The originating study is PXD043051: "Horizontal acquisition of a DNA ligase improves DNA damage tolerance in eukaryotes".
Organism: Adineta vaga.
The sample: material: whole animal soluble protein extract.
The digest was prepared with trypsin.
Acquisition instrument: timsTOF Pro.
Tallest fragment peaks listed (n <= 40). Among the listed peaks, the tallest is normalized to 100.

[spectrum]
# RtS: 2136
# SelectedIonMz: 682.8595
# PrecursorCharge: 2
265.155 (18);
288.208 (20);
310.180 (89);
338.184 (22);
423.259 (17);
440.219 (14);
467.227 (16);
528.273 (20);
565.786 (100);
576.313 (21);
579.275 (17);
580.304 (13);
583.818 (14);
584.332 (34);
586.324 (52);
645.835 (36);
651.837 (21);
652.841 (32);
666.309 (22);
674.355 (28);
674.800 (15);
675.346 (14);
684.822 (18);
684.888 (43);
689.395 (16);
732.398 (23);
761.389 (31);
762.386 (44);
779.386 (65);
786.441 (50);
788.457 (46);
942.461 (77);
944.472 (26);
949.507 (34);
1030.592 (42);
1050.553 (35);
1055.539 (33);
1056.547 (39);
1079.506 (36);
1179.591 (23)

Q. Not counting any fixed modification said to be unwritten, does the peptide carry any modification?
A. Modified: yes (carbamidomethylation on K1).

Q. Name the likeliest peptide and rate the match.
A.
1) K(+57.02)ETYSIYIYK: fairly high, 90%

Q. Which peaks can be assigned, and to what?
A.
- 310.180: y2
- 423.259: y3
- 586.324: y4
- 786.441: y6
- 949.507: y7
- 1050.553: y8
- 1179.591: y9
- 579.275: b4
- 666.309: b5
- 779.386: b6
- 942.461: b7
- 1055.539: b8
- 528.273: b8^2
- 761.389: b6-H2O
- 674.355: precursor-NH3^2
- 440.219: internal YIY
- 1056.547: b8 iso1

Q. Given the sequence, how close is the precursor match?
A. Calculation gives m/z 682.8585, hence an error of +1.5 ppm.